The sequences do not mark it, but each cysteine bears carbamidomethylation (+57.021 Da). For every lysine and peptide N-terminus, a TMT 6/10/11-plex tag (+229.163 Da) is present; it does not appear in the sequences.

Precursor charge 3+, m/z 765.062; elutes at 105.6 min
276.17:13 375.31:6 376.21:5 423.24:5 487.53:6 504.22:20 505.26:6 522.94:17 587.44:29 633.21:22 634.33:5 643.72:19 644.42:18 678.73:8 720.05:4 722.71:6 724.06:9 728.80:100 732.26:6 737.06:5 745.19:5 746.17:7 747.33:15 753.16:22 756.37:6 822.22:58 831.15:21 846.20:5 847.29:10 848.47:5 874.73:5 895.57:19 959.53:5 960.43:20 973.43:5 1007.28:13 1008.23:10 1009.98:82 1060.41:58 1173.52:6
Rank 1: SVVGCIQAELCTIEEVTR (confidence 99%)
Modified residues: only the fixed ones
Molecular formula: C93[13C]4H166N25[15N]O33S2
Calculated monoisotopic mass: 2292.1657 Da
Intensity explained: 68%
Bonds covered: 12 of 17
Order not fixed by the main ion series: S1-C5, I6-Q7
Identified fragments: 276.17 -> y_2 | 375.31 -> y_3 | 504.22 -> y_4 | 633.21 -> y_5 | 746.17 -> y_6 | 847.29 -> y_7 | 1007.28 -> y_8 | 732.26 -> b_5 | 973.43 -> b_7 | 522.94 -> b_8^2 | 1173.52 -> b_9 | 587.44 -> b_9^2 | 643.72 -> b_10^2 | 724.06 -> b_11^2 | 831.15 -> b_13^2 | 895.57 -> b_14^2 | 960.43 -> b_15^2 | 1009.98 -> b_16^2 | 1060.41 -> b_17^2 | 822.22 -> b_13-H2O^2 | 505.26 -> y_4+i | 634.33 -> y_5+i | 848.47 -> y_7+i | 1008.23 -> y_8+i

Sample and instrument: Organism of origin: Mus musculus. The digestion used trypsin. Fragmented using CID. The fragment scans are low resolution (about ±0.5 m/z).